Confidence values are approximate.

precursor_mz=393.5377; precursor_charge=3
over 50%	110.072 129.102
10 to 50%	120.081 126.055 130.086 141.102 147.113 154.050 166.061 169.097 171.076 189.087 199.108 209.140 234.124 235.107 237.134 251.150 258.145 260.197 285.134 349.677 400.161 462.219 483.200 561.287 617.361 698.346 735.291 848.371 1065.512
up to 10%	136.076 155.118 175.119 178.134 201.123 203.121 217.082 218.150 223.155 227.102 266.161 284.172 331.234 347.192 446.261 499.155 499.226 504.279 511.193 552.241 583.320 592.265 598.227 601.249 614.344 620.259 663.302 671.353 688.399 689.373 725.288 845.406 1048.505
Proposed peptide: LHVMDHDLAK [very high, 99%]
Modifications: none; Molecular formula: C51H83N15O15S; Theoretical neutral mass: 1177.5914 Da; Precursor mass error: -0.1 ppm; Explained intensity: 44%; From protein: Pyrimidodiazepine synthase (LOC118272758, A0A9R0D9G5); Protein positions: 220-229; Species: Spodoptera frugiperda; Order not fixed by the main ion series: V3-M4
Interpreted peaks:
110.072	H immonium
129.102	y1-H2O
130.086	y1-NH3
147.113	y1
201.123	y2-NH3
218.150	y2
223.155	a2
251.150	b2
331.234	y3
349.677	y6^2
446.261	y4
483.200	int(HVMD)
583.320	y5
698.346	y6
848.371	b7
1065.512	y9

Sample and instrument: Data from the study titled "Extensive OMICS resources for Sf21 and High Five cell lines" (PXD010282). Species listed for the study: Spodoptera frugiperda and Trichoplusia ni. Recorded for this sample: strain: Sf21; material: cells; extract: tryptic peptides, high pH reversed-phase prefractionated; method: MaxQuant Andromeda peak list, HCD FTMS. Protease used: trypsin. Charge deconvolution was applied to those fragments whose charge was readable.